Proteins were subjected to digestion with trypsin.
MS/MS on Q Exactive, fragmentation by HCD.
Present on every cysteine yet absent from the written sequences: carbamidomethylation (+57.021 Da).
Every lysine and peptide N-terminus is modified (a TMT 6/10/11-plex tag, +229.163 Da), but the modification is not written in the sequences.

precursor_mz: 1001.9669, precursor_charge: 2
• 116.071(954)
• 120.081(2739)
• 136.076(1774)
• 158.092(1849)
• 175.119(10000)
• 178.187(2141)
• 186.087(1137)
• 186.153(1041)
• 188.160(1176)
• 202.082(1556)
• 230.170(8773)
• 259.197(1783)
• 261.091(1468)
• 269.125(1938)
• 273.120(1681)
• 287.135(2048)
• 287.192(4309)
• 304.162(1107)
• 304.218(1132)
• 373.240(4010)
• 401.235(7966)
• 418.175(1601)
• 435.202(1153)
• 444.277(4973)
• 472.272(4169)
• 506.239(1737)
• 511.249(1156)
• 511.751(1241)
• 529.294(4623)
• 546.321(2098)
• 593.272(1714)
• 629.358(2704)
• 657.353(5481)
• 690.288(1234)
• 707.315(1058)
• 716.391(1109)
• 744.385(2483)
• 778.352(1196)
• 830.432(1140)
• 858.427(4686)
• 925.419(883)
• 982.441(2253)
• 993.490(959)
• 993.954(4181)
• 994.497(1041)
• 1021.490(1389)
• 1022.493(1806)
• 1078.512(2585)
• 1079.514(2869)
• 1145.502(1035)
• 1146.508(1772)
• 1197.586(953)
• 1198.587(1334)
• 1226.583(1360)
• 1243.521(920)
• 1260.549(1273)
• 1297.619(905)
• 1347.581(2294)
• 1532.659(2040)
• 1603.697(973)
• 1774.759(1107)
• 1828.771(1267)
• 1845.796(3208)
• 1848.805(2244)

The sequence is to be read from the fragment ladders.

Converting the precursor at m/z 1001.9669 (2+) to neutral mass gives 2001.919 Da.

In the y series, reading runs from the C-terminus and begins at water plus a proton (19.018):
y1 175.119: +156.101 = R
y2 304.162: +129.043 = E
y3 435.202: +131.040 = M
y4 506.239: +71.037 = A
y5 593.272: +87.033 = S
y6 707.315: +114.043 = N
y7 778.352: +71.037 = A
y8 925.419: +147.067 = F
y9 982.441: +57.022 = G
y10 1145.502: +163.061 = Y
What is left from the last y ion to MH+: 857.42 = an unresolved gap

b ladder from the N-terminus, baseline proton = 1.007:
b1 287.192: +286.185 = G with the terminal +229.16
b2 401.235: +114.043 = N
b3 472.272: +71.037 = A
b4 529.294: +57.022 = G
b5 657.353: +128.059 = Q
b6 744.385: +87.032 = S
b7 858.427: +114.042 = N
b8 1021.490: +163.063 = Y
b9 1078.512: +57.022 = G

Answer: the peptide is GNAGQSNYGFANSAMER, with calculated mass 2001.917 Da.

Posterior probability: 99%
Interpreted peaks: 120.081 = imm. F; 136.076 = imm. Y; 158.092 = y1-NH3; 175.119 = y1; 186.087 = internal-NA; 202.082 = internal-SN; 230.170 = whole tag; 259.197 = a1; 261.091 = internal-ME; 273.120 = internal-GQS; 287.135 = y2-NH3; 287.192 = b1; 304.162 = y2; 373.240 = a2; 401.235 = b2; 418.175 = y3-NH3; 435.202 = y3; 444.277 = a3; 472.272 = b3; 506.239 = y4; 529.294 = b4; 593.272 = y5; 629.358 = a5; 657.353 = b5; 690.288 = y6-NH3; 707.315 = y6; 716.391 = a6; 744.385 = b6; 778.352 = y7; 830.432 = a7; 858.427 = b7; 925.419 = y8; 982.441 = y9; 993.490 = a8; 994.497 = a8 iso1; 1021.490 = b8; 1078.512 = b9; 1079.514 = b9 iso1; 1145.502 = y10